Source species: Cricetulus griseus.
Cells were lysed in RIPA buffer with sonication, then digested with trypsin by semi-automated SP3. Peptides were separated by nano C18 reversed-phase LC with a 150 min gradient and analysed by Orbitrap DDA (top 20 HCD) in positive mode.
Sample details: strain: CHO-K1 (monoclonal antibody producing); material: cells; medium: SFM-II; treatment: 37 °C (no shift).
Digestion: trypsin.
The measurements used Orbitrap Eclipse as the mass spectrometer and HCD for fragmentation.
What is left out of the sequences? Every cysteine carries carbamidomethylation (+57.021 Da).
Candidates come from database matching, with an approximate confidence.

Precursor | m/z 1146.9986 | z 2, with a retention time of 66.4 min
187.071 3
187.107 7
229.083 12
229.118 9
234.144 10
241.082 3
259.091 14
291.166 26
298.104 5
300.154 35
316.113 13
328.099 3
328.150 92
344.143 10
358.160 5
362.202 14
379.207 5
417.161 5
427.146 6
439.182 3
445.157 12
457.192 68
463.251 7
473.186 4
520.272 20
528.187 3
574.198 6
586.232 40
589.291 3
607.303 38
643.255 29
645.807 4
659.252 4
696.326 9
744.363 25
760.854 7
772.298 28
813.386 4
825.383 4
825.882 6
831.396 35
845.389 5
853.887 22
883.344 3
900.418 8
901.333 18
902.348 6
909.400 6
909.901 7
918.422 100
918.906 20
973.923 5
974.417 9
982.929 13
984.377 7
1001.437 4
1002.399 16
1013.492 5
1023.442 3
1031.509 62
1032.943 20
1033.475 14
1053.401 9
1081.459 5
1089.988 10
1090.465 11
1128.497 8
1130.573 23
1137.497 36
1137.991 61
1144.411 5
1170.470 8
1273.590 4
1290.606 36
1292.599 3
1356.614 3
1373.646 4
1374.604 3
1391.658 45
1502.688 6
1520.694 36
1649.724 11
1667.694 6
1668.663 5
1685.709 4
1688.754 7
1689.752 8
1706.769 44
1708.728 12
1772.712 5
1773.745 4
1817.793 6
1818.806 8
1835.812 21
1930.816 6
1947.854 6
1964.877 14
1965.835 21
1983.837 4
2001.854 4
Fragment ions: 234.144 -> y2+ | 291.166 -> y3+ | 362.202 -> y4+ | 463.251 -> y5+ | 520.272 -> y6+ | 607.303 -> y7+ | 744.363 -> y8+ | 831.396 -> y9+ | 918.422 -> y10+ | 1031.509 -> y11+ | 1130.573 -> y12+ | 1290.606 -> y13+ | 645.807 -> y13++ | 1391.658 -> y14+ | 696.326 -> y14++ | 1520.694 -> y15+ | 760.854 -> y15++ | 1649.724 -> y16+ | 825.383 -> y16++ | 1706.769 -> y17+ | 853.887 -> y17++ | 1835.812 -> y18+ | 1964.877 -> y19+ | 982.929 -> y19++ | 1089.988 -> y21++ | 902.348 -> b8+ | 1773.745 -> b16+ | 589.291 -> y7-H2O+ | 813.386 -> y9-H2O+ | 900.418 -> y10-H2O+ | 1013.492 -> y11-H2O+ | 1273.590 -> y13-NH3+ | 1373.646 -> y14-H2O+ | 1502.688 -> y15-H2O+ | 1688.754 -> y17-H2O+ | 1689.752 -> y17-NH3+ | 1817.793 -> y18-H2O+ | 1818.806 -> y18-NH3+ | 909.400 -> y18-H2O++ | 909.901 -> y18-NH3++ | 1947.854 -> y19-NH3+ | 973.923 -> y19-H2O++ | 974.417 -> y19-NH3++ | 1023.442 -> y20-H2O++ | 1081.459 -> y21-NH3++ | 1668.663 -> b15-H2O+ | 1137.991 -> parent-H2O++ | 187.071 -> int EG | 229.118 -> int VE | 241.082 -> int EE-H2O | 259.091 -> int EE | 298.104 -> int EEG-H2O | 316.113 -> int EEG | 344.143 -> int DVE | 358.160 -> int VEE | 417.161 -> int GEET | 445.157 -> int EEGE | 473.186 -> int DVEE | 825.882 -> y16++ M+1
Candidates, best first:
1. [Carbamyl]-ADVEEGEETCVLSSHSGTAGSK - 0.60